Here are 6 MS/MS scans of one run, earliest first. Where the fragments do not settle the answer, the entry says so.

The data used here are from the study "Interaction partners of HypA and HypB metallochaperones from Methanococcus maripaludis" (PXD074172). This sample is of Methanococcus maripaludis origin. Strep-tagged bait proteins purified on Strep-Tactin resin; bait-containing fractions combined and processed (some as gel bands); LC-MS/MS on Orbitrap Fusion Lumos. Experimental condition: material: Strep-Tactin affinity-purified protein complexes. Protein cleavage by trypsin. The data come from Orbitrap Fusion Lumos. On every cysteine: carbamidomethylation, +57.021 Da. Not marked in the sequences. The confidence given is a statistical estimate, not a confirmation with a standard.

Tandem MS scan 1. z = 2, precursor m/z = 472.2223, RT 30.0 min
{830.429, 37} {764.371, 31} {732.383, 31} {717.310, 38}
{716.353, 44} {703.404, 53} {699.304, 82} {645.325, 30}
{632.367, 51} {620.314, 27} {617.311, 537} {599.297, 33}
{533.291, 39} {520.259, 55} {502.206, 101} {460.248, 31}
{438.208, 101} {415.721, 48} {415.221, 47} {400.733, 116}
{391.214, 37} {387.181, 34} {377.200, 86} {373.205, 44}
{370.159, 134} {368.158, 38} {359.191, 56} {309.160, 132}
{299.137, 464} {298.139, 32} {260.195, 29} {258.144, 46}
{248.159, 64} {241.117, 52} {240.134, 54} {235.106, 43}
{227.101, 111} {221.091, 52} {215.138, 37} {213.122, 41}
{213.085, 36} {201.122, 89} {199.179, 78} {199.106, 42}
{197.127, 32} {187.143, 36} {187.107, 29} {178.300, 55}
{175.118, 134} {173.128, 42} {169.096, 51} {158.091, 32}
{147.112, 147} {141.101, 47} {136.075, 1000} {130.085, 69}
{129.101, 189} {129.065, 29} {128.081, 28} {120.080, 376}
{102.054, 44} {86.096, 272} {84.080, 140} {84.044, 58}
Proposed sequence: YYPE(me)ETK
Probability correct: 70%
Not ruled out: YYPEE(me)TK (20%)
These differ only in where the modification sits.
Measured neutral mass: 942.430 Da
Fragment ions, taking the likeliest candidate:
84.044	Imm-E-H2O
84.080	Imm-K-NH3
102.054	Imm-E
129.101	y(1)-H2O
130.085	y(1)-NH3
136.075	Imm-Y
147.112	y(1)
213.122	internal PE(me)-CO
241.117	internal PE(me)
248.159	y(2)
299.137	a(2)
309.160	y(5)++
359.191	y(3)-H2O
370.159	internal PE(me)E
377.200	y(3)
520.259	y(4)
599.297	y(5)-H2O
617.311	y(5)

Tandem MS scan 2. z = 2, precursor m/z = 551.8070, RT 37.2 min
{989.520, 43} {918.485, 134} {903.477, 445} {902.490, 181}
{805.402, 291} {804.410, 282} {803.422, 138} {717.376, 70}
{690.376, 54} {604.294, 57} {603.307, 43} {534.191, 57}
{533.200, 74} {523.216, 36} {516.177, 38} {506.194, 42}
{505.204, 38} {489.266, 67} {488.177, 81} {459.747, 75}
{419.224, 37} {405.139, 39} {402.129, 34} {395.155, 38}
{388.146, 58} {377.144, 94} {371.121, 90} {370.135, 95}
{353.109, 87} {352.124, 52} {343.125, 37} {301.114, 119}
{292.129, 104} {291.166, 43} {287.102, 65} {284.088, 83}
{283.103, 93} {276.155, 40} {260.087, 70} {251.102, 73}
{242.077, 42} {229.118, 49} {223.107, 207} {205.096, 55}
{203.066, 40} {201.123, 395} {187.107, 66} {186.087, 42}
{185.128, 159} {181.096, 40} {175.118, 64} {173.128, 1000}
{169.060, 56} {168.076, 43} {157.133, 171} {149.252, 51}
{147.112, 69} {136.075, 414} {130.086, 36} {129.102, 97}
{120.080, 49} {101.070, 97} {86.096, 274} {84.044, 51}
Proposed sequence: LALN(deam)GTIQGSK
Probability correct: 98%
Elemental formula: C47H83N13O17
Mass error: -3.2 ppm
Cleavages seen: 7 of 10
Species: Methanococcus maripaludis
Measured neutral mass: 1101.599 Da
Fragment ions:
84.044	Imm-Q-NH3
86.096	Imm-L/I
101.070	Imm-Q
129.102	y(1)-H2O
130.086	y(1)-NH3
147.112	y(1)
157.133	a(2)
185.128	b(2)
291.166	y(3)
419.224	y(4)
459.747	y(9)++
690.376	y(7)
805.402	y(8)
918.485	y(9)
989.520	y(10)

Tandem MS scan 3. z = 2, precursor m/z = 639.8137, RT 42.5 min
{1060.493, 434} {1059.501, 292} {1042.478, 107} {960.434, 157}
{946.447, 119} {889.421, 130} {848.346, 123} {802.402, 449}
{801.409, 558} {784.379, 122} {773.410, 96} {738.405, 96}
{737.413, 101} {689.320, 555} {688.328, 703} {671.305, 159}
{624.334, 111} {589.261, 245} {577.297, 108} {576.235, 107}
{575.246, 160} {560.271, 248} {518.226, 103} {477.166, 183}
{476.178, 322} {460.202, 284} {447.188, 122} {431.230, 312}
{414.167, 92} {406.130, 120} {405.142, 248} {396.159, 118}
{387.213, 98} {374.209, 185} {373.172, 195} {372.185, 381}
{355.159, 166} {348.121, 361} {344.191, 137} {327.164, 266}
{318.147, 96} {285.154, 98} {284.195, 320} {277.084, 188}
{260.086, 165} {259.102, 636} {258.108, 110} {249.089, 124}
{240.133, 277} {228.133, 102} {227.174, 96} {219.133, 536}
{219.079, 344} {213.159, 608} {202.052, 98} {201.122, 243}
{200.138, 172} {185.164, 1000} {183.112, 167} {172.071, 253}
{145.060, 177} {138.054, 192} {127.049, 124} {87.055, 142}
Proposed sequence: IVAM(ox)EQ(deam)ISGNLS
Probability correct: 75%
Not ruled out: IVAM(ox)EQISGN(deam)LS (15%)
These differ only in where the modification sits.
Measured neutral mass: 1277.613 Da
Fragment ions, taking the likeliest candidate:
87.055	Imm-N
127.049	internal SG-H2O
145.060	internal SG
172.071	internal GN
185.164	a(2)
200.138	internal NL-CO
201.122	y(2)-H2O
213.159	b(2)
219.079	internal AM(ox)
219.133	y(2)
228.133	internal NL
249.089	internal M(ox)E-CO
259.102	internal SGN
277.084	internal M(ox)E
284.195	b(3)
285.154	internal GNL
318.147	internal VAM(ox)
348.121	internal AM(ox)E
372.185	y(4)-H2O
373.172	y(4)-NH3
431.230	b(4)
447.188	internal VAM(ox)E
460.202	y(5)-NH3
477.166	internal AM(ox)EQ(deam)
560.271	b(5)
671.305	b(6)-H2O
689.320	b(6)
738.405	b(7)-CH4SO
802.402	b(7)
889.421	b(8)
946.447	b(9)
1042.478	b(10)-H2O
1060.493	b(10)

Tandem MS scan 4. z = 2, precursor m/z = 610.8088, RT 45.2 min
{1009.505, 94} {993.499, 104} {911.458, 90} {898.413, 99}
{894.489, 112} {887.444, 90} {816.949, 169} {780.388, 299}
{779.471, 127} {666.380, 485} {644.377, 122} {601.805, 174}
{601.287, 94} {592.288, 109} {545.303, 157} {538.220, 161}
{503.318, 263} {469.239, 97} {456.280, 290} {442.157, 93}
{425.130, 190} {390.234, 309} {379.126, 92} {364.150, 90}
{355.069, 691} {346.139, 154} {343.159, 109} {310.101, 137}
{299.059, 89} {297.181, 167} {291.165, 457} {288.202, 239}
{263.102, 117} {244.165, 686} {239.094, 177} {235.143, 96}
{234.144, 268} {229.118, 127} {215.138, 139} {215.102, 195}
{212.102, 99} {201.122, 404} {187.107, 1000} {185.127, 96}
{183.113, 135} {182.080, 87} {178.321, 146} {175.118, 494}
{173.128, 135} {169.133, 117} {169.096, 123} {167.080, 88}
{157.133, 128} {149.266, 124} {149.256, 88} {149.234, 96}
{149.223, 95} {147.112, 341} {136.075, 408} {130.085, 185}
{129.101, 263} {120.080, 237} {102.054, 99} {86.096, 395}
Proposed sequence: (+26)-QGDDLYLVGSK
Probability correct: 60%
Not ruled out: anything else (40%)
Measured neutral mass: 1219.603 Da
Fragment ions:
86.096	Imm-L/I
129.101	y(1)-H2O
130.085	y(1)-NH3
136.075	Imm-Y
147.112	y(1)
212.102	b(2)
234.144	y(2)
291.165	y(3)
310.101	b(3)-NH3
390.234	y(4)
425.130	b(4)-NH3
442.157	b(4)
503.318	y(5)
601.805	parent-H2O++
666.380	y(6)
779.471	y(7)
894.489	y(8)

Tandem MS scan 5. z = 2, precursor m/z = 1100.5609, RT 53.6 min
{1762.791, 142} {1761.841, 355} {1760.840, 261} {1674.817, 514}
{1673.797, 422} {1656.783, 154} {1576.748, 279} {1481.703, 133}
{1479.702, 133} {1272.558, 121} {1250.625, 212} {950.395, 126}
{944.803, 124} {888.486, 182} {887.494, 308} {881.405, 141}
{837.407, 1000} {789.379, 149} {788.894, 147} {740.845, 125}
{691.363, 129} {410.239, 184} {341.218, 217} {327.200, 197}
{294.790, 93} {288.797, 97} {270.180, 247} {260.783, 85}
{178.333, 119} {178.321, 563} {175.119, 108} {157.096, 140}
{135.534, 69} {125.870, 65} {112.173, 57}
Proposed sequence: IVGAVSPPGGDFSEPVTSNTLR
Probability correct: 90%
Elemental formula: C96H154N26O33
Mass error: -4.5 ppm
Cleavages seen: 10 of 21
Species: Methanococcus maripaludis
Measured neutral mass: 2199.107 Da
Fragment ions:
157.096	internal VG
175.119	y(1)
270.180	b(3)
327.200	internal VGAV
341.218	b(4)
691.363	y(6)
788.894	y(15)++
837.407	y(16)++
887.494	y(8)
1250.625	y(11)
1479.702	y(14)
1576.748	y(15)
1656.783	y(16)-NH3
1673.797	y(16)
1760.840	y(17)
1761.841	y(17) 13C

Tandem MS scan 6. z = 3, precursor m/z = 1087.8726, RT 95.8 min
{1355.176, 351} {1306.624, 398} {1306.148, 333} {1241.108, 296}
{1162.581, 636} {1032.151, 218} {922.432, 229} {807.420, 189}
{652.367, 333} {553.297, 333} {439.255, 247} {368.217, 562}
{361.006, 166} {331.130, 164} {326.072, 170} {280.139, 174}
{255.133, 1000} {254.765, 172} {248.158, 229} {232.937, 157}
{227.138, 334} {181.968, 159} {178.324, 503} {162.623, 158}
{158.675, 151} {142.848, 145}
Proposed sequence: (+26)-LDIANVEGTPSEIFNDTEKELLSIETETK
Probability correct: 40%
Not ruled out: anything else (60%)
Measured neutral mass: 3260.596 Da
Fragment ions:
227.138	a(2)
248.158	y(2)
255.133	b(2)
368.217	b(3)
439.255	b(4)
553.297	b(5)
652.367	b(6)
807.420	y(7)
1162.581	b(21)-H2O++
1241.108	y(22)++
1355.176	y(24)++